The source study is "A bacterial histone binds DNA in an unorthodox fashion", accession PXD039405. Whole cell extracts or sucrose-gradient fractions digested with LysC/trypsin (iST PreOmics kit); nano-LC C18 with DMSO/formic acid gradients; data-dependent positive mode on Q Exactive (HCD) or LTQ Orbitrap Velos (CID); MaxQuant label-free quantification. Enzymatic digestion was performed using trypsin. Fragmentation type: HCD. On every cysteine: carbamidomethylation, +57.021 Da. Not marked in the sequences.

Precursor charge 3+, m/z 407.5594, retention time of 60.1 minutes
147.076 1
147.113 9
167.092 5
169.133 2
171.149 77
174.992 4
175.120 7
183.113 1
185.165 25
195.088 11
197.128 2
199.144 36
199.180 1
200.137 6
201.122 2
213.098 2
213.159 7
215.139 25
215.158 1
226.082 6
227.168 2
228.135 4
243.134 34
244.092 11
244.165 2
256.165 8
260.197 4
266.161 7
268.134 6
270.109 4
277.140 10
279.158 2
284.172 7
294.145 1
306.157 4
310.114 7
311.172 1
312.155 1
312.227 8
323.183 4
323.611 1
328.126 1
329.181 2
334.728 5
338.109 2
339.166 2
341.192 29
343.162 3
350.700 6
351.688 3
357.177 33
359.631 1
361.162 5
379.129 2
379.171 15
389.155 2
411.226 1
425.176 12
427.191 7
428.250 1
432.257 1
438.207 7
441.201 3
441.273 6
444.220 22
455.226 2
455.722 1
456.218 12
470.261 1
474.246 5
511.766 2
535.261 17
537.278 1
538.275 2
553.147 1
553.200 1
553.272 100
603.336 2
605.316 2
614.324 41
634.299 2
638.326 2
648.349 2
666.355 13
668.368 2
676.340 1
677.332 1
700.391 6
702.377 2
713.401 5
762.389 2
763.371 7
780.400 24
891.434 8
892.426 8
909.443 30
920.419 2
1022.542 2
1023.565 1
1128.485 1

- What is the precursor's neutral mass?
  1219.656 Da = 3 × (m/z − 1.00728).

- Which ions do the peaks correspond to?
  147.113 [y1 +K], 284.172 [y2 +H], 341.192 [y3 +G], 456.218 [y4 +D], 553.272 [y5 +P], 277.140 [y5++], 666.355 [y6 +L], 780.400 [y7 +N], 909.443 [y8 +E], 455.226 [y8++], 511.766 [y9++ +I], 199.144 [b2 +VV], 312.227 [b3 +I], 441.273 [b4 +E], 266.161 [y2-H2O], 323.183 [y3-H2O], 438.207 [y4-H2O], 535.261 [y5-H2O], 268.134 [y5-H2O++], 648.349 [y6-H2O], 762.389 [y7-H2O], 763.371 [y7-NH3], 891.434 [y8-H2O], 171.149 [a2], 167.092 [internal-GH-CO], 185.165 [internal-VI-CO], 195.088 [internal-GH], 213.159 [internal-VI], 215.139 [internal-IE-CO], 226.082 [internal-EN-H2O], 228.135 [internal-NL], 243.134 [internal-IE], 244.092 [internal-EN], 270.109 [internal-PDG], 310.114 [internal-DGH], 339.166 [internal-IEN-H2O], 357.177 [internal-IEN], 470.261 [internal-IENL]

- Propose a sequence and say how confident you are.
  * VVIENLPDGHK - confident

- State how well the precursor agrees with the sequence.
  The computed m/z is 407.5593; the error is therefore +0.2 ppm.

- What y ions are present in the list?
  y1, y2, y3, y4, y5, y6, y7, y8 and y9.